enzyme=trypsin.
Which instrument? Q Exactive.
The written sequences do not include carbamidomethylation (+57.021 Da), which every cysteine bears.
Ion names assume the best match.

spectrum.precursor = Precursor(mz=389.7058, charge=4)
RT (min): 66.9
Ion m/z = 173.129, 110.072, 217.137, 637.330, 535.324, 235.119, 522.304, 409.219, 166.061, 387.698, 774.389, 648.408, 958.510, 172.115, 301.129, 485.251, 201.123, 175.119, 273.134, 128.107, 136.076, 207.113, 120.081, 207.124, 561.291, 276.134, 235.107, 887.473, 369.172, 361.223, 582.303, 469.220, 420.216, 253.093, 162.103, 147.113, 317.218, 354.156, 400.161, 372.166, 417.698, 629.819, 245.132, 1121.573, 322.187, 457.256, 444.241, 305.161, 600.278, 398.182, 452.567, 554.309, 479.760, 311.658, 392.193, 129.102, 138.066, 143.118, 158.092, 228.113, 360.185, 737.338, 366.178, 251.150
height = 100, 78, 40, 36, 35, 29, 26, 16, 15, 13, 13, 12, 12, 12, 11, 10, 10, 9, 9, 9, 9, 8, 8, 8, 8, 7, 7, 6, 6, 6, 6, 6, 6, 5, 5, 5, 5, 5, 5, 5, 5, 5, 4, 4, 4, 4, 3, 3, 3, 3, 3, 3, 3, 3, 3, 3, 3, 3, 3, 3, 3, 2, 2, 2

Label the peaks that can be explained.
| m/z | ion |
|---|---|
| 175.119 | y_1+ |
| 322.187 | y_2+ |
| 409.219 | y_3+ |
| 522.304 | y_4+ |
| 637.330 | y_5+ |
| 774.389 | y_6+ |
| 387.698 | y_6++ |
| 887.473 | y_7+ |
| 444.241 | y_7++ |
| 958.510 | y_8+ |
| 479.760 | y_8++ |
| 1121.573 | y_9+ |
| 561.291 | y_9++ |
| 629.819 | y_10++ |
| 420.216 | y_10+++ |
| 452.567 | y_11+++ |
| 201.123 | b_2+ |
| 158.092 | y_1-NH3+ |
| 305.161 | y_2-NH3+ |
| 392.193 | y_3-NH3+ |
| 173.129 | a_2+ |
| 207.113 | int. YA-CO |
| 207.124 | int. PH-CO |
| 235.107 | int. YA |
| 235.119 | int. PH |
| 251.150 | int. LH |
| 253.093 | int. HD |
| 273.134 | int. HY-CO |
| 301.129 | int. HY |
| 366.178 | int. LHD |
| 372.166 | int. HYA |
| 398.182 | int. PHY |
| 469.220 | int. PHYA |
| 485.251 | int. HYAL |
| 582.303 | int. PHYAL |
| 110.072 | immonium H |
| 120.081 | immonium F |
| 136.076 | immonium Y |

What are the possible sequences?
SLPHYALHDISFR (confident, 99%)

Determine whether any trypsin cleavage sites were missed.
Missed cleavages: none.

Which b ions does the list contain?
b2.